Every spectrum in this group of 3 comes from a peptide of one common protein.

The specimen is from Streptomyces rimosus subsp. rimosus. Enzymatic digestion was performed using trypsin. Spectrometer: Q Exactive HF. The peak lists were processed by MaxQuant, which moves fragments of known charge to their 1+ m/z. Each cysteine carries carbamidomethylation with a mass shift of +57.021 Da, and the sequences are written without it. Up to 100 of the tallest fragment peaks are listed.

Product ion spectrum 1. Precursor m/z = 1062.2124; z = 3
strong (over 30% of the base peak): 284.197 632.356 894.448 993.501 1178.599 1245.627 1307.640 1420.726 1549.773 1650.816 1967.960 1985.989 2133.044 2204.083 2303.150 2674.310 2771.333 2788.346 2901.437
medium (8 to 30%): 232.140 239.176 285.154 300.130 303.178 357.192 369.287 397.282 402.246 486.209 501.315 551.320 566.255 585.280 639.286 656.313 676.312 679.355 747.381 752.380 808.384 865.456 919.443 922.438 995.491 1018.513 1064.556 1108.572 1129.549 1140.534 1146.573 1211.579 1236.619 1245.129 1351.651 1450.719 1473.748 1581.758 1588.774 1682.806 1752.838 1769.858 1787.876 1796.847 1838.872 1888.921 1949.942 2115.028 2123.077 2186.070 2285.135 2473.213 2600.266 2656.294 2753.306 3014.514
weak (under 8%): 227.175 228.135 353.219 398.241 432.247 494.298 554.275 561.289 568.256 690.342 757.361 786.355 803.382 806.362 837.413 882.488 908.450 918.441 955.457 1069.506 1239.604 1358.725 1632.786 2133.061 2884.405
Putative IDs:
1. VALINGQWVAFPTHTELENAVFDMVVAGR (almost certain)
Fragment annotation:
- int. LI, 227.175
- int. IN, 228.135
- y(2), 232.140
- b(3), 284.197
- int. ING, 285.154
- int. NGQ, 300.130
- y(3), 303.178
- int. WVA, 357.192
- a(4), 369.287
- b(4), 397.282
- int. LING, 398.241
- y(4), 402.246
- int. NGQW, 486.209
- b(5)-NH3, 494.298
- y(5), 501.315
- b(6)-NH3, 551.320
- int. PTHTE, 566.255
- y(6), 632.356
- y(7), 747.381
- b(8)-NH3, 865.456
- b(8), 882.488
- y(8), 894.448
- y(10), 1064.556
- y(11), 1178.599
- y(22)++, 1245.129
- y(12), 1307.640
- y(13), 1420.726
- y(14), 1549.773
- y(15), 1650.816
- y(16)-H2O, 1769.858
- y(16), 1787.876
- y(17), 1888.921
- y(18)-H2O, 1967.960
- y(18), 1985.989
- y(19)-H2O, 2115.028
- y(19), 2133.044
- y(20)-H2O, 2186.070
- y(20), 2204.083
- y(21)-H2O, 2285.135
- y(21), 2303.150
- y(23)-NH3, 2600.266
- y(24)-H2O, 2656.294
- y(24), 2674.310
- y(25)-NH3, 2771.333
- y(25), 2788.346
- y(26)-NH3, 2884.405
- y(26), 2901.437
- y(27), 3014.514

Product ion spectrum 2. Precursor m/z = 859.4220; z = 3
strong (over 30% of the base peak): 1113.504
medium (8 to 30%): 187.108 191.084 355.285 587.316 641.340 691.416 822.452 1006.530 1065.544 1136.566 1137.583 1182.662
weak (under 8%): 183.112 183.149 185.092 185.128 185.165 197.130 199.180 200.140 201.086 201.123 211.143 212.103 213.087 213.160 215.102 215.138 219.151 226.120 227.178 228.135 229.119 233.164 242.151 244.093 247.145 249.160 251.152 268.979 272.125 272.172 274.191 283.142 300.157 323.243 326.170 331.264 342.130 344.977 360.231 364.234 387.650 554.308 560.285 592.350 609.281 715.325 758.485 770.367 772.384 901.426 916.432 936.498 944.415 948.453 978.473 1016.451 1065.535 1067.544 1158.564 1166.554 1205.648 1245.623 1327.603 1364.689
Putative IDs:
1. LHILDVMNEAIDVPDEMSPNAPR (almost certain)
Fragment annotation:
- int. SP, 185.092
- int. AI, 185.128
- int. DV-CO, 187.108
- int. VP, 197.130
- int. IL-CO, 199.180
- int. LD-CO, 201.123
- int. PN, 212.103
- int. PD, 213.087
- int. DV, 215.102
- int. IL, 227.178
- int. LD, 229.119
- int. NE, 244.093
- b(2), 251.152
- y(2), 272.172
- int. PNA, 283.142
- int. AID, 300.157
- int. PDE, 342.130
- b(3), 364.234
- y(5), 554.308
- b(10)-NH3++, 560.285
- b(5), 592.350
- y(6), 641.340
- b(6), 691.416
- y(7), 772.384
- b(7), 822.452
- y(8), 901.426
- b(8), 936.498
- y(9), 1016.451
- b(9), 1065.544
- y(10), 1113.504
- b(10), 1136.566
- y(12), 1327.603
- b(12), 1364.689

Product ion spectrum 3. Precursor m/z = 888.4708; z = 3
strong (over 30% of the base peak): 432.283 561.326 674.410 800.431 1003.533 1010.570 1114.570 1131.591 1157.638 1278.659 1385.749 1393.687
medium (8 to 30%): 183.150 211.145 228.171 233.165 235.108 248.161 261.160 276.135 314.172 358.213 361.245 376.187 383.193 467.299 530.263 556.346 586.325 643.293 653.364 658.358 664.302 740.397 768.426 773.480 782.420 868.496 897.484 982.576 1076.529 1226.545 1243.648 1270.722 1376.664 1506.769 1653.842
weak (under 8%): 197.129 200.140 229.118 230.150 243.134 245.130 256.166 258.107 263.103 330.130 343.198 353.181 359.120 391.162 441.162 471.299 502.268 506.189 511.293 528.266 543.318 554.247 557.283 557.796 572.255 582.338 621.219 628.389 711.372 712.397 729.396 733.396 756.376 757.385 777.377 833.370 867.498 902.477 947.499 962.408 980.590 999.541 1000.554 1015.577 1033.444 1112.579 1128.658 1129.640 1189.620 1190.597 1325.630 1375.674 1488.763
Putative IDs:
1. AAKPVGEFPIFLDFQDDVLEALTK (almost certain)
Fragment annotation:
- int. PI-CO, 183.150
- int. PV, 197.129
- int. AK, 200.140
- int. PI, 211.145
- int. LD, 229.118
- y(2)-H2O, 230.150
- int. IF-CO, 233.165
- int. DF-CO, 235.108
- int. LE, 243.134
- int. FP, 245.130
- y(2), 248.161
- int. IF, 261.160
- int. DF, 263.103
- int. FQ, 276.135
- int. LEA, 314.172
- int. DDV, 330.130
- int. FPI, 358.213
- int. QDD, 359.120
- y(3), 361.245
- int. FLD, 376.187
- int. PVGE, 383.193
- int. DFQ, 391.162
- y(4), 432.283
- b(5), 467.299
- int. PIFL, 471.299
- y(9)++, 502.268
- int. DFQD, 506.189
- int. PVGEF, 530.263
- y(5)-H2O, 543.318
- y(5), 561.326
- int. PIFLD, 586.325
- b(7), 653.364
- y(6), 674.410
- int. PIFLDF, 733.396
- y(7), 773.480
- b(8)-H2O, 782.420
- b(8), 800.431
- b(9), 897.484
- a(10), 982.576
- y(9), 1003.533
- b(10), 1010.570
- y(10)-NH3, 1114.570
- a(11), 1129.640
- y(10), 1131.591
- b(11), 1157.638
- b(12), 1270.722
- y(11), 1278.659
- y(12)-H2O, 1375.674
- y(12)-NH3, 1376.664
- b(13), 1385.749
- y(12), 1393.687
- y(13)-H2O, 1488.763
- y(13), 1506.769
- y(14), 1653.842

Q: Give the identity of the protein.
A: Polyribonucleotide nucleotidyltransferase (pnp, A0ABY3YWZ8).

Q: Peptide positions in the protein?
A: VALINGQWVAFPTHTELENAVFDMVVAGR (161-189), AAKPVGEFPIFLDFQDDVLEALTK (250-273), LHILDVMNEAIDVPDEMSPNAPR (559-581).

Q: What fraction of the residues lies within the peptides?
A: Residues covered: 76; residues in the protein: 736; coverage: 10%.